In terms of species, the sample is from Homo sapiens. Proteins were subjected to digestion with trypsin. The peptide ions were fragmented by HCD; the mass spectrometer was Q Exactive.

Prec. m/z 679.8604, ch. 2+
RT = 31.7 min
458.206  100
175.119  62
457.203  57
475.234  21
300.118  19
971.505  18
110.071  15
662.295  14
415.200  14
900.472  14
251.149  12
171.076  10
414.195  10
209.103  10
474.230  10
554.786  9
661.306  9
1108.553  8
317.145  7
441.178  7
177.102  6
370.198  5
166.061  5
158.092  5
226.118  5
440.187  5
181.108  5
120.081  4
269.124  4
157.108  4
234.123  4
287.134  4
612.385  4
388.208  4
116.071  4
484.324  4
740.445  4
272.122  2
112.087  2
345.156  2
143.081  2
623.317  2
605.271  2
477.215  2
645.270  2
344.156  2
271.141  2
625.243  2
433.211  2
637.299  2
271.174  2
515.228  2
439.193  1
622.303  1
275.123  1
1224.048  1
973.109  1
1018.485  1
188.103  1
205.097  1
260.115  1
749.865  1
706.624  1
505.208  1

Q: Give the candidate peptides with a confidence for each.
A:
  LHHAC(+57.02)QGAPVLR (confidence 99%)

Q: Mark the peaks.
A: immonium H (110.071) | immonium R-NH3 (112.087) | y1-H2O+ (157.108) | y1-NH3+ (158.092) | y1+ (175.119) | internal GAP (226.118) | b2+ (251.149) | y2-NH3+ (271.174) | b3-H2O+ (370.198) | b3+ (388.208) | y4+ (484.324) | y10++ (554.786) | y6+ (612.385) | y11++ (623.317) | y7+ (740.445) | y8+ (900.472) | y9+ (971.505)

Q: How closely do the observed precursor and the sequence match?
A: Since the calculated m/z is 679.8591, the error works out to +1.9 ppm.